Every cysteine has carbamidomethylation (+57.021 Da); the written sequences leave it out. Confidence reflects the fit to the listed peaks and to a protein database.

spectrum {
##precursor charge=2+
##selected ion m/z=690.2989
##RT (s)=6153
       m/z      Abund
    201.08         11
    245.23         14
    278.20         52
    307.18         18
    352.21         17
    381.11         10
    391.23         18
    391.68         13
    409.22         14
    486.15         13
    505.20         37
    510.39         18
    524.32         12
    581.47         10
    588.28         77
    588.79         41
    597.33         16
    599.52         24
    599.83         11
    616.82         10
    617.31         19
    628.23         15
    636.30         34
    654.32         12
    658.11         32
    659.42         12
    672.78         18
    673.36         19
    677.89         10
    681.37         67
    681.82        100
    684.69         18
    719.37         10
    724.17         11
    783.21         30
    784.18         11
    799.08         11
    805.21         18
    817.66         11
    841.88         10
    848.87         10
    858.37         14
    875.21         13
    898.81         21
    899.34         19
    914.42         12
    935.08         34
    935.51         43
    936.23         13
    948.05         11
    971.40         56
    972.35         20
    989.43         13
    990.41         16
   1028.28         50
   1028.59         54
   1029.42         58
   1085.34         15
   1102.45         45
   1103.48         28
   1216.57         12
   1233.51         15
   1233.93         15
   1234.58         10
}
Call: FGFGGMM[+15.9949]MNIMK - strong or FGFGGM[+15.9949]MMNIMK - very weak
The doubt is over which residue is modified.
Mods: oxidation on M7 | Formula: C60H94N14O15S4 | Theoretical neutral mass: 1378.5906 Da | Backbone bonds with an ion: 11 of 11 | Species: Prymnesium parvum
Identified fragments (best match): y10++ at 588.28; precursor-H2O++ at 681.37; y8 at 971.40; y9 at 1028.59; y2 at 278.20; b10 at 1102.45; y4 at 505.20; y5 at 636.30; y6 at 783.21; b10 M+1 at 1103.48; y3 at 391.23; b3 at 352.21; b6 at 597.33; b10-NH3 at 1085.34; b11 at 1233.51; b4 at 409.22; b8 at 875.21; y8++ at 486.15; b9 at 989.43; y7 at 914.42; y6 M+1 at 784.18; a4 at 381.11; y11++ at 616.82

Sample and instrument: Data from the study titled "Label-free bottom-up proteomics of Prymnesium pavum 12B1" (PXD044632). Taxon: Prymnesium parvum. Conditions of this sample: strain: 12B1; material: lyophilized cell pellet; extract: tryptic peptides (urea/SDS lysate). Proteolysis: trypsin. Acquisition: CID on Orbitrap Fusion. Expect fragment mass errors of up to 0.5 m/z.